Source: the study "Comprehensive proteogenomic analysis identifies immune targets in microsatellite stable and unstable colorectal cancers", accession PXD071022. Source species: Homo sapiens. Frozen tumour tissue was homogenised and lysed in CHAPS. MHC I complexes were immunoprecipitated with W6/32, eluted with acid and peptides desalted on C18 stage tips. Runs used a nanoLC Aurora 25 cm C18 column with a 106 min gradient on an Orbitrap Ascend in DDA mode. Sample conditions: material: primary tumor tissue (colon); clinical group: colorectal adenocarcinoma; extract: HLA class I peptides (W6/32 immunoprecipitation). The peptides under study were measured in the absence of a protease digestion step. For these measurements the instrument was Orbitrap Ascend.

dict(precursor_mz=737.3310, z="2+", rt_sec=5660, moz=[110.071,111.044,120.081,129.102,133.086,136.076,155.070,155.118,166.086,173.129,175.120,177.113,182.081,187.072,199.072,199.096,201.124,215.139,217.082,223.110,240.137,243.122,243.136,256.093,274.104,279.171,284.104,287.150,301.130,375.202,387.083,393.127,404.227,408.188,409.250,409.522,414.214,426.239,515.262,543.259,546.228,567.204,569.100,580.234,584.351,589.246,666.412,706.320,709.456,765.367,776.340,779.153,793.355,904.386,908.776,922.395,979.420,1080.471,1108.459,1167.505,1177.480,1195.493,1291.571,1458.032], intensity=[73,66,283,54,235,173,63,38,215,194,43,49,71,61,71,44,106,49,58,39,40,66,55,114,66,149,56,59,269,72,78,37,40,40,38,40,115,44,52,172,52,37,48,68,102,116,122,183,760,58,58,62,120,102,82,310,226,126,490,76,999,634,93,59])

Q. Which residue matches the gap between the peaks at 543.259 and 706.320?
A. They sit 163.061 apart, and that matches tyrosine (Y) (residue mass 163.063).

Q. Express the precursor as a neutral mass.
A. Evaluating 2 × (m/z − 1.00728) gives 1472.647 Da.

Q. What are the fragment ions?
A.
* 110.071 = imm(H)
* 120.081 = imm(F)
* 136.076 = imm(Y)
* 166.086 = y1
* 173.129 = int SL-CO
* 187.072 = int EG
* 199.072 = int SE-H2O
* 201.124 = int SL
* 215.139 = int LE-CO
* 217.082 = int SE
* 243.136 = int LE
* 256.093 = int SEG-H2O
* 274.104 = int SEG
* 279.171 = y2
* 301.130 = b2
* 414.214 = b3
* 515.262 = a4
* 543.259 = b4
* 589.246 = b10-H2O^2
* 706.320 = b5
* 793.355 = b6
* 904.386 = b7-H2O
* 922.395 = b7
* 979.420 = b8
* 1080.471 = a9
* 1108.459 = b9
* 1177.480 = b10-H2O
* 1195.493 = b10

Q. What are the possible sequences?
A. YHLEYSEGESLF
Posterior probability: 99%
Also possible: -

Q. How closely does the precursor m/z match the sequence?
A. Compared with the calculated m/z (737.3303), the error amounts to +1.0 ppm.

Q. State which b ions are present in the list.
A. b2, b3, b4, b5, b6, b7, b8, b9 and b10.

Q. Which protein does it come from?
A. Vacuolar protein sorting-associated protein 41 homolog (VPS41, P49754), residues 335 to 346.

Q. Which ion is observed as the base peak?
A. The signal at m/z 1177.480 corresponds to b10-H2O, namely the first 10 residues (YHLEYSEGES), charge 1+ after loss of water.